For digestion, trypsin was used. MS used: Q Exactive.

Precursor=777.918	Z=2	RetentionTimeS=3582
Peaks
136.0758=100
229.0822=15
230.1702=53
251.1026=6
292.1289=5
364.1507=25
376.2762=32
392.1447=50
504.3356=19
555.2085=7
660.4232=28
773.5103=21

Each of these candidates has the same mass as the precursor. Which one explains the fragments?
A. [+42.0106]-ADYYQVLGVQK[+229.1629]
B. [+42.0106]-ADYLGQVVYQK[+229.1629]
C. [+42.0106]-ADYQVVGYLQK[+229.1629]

Answer A: [+42.0106]-ADYYQVLGVQK[+229.1629]. Counting the matched b and y ions gives 7 for A, 4 for B and 4 for C.

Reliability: firm, 99%
Ions assigned: imm(Y) at 136.0758, b2 at 229.0822, cleaved tag at 230.1702, int(YQ) at 292.1289, a3 at 364.1507, y1 at 376.2762, b3 at 392.1447, y2 at 504.3356, b4 at 555.2085, y4 at 660.4232, y5 at 773.5103